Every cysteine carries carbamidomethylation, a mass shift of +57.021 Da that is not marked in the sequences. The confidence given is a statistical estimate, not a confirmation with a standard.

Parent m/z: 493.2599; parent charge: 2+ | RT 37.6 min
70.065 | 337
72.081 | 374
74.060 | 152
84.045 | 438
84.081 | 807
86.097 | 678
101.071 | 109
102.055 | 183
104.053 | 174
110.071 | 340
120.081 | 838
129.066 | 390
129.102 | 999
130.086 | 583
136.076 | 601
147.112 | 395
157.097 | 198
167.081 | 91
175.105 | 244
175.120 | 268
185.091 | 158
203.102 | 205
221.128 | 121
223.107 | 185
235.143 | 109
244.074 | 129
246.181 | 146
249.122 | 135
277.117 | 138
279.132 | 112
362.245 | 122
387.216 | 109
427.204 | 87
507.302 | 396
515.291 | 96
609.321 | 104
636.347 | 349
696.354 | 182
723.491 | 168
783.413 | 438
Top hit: TTFEGFKR [98%]
Modifications: none | Molecular formula: C45H68N12O13 | Calculated mass: 984.5029 Da | Error: +2.4 ppm | Intensity explained: 38% | Bond coverage: 4 of 7 | Protein: Long-chain-fatty-acid--CoA ligase (MEDL_50360, A0A8S3U202) | Position in protein: 75-82 | Protein's organism: Mytilus edulis | Measured neutral mass: 984.505 Da | Order not shown by the fragments: G5-K7
Interpreted peaks:
70.065 | 337 unknown
72.081 | 374 unknown
74.060 | 152 a1
84.045 | 438 imm(E-H2O)
84.081 | 807 imm(K-NH3)
86.097 | 678 unknown
101.071 | 109 unknown
102.055 | 183 imm(E)
104.053 | 174 unknown
110.071 | 340 unknown
120.081 | 838 imm(F)
129.066 | 390 unknown
129.102 | 999 unknown
130.086 | 583 unknown
136.076 | 601 unknown
147.112 | 395 unknown
157.097 | 198 unknown
167.081 | 91 unknown
175.105 | 244 a2
175.120 | 268 y1
185.091 | 158 b2-H2O
203.102 | 205 b2
221.128 | 121 unknown
223.107 | 185 unknown
235.143 | 109 unknown
244.074 | 129 unknown
246.181 | 146 unknown
249.122 | 135 unknown
277.117 | 138 unknown
279.132 | 112 unknown
362.245 | 122 unknown
387.216 | 109 unknown
427.204 | 87 unknown
507.302 | 396 y4
515.291 | 96 unknown
609.321 | 104 unknown
636.347 | 349 y5
696.354 | 182 unknown
723.491 | 168 unknown
783.413 | 438 y6

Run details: Sample: Mytilus edulis. Recorded for this sample: material: digestive gland mitochondria; extract: phosphoprotein enrichment; treatment: normoxic control. Protease for the digest: trypsin. Measurements were performed with Q Exactive as the instrument.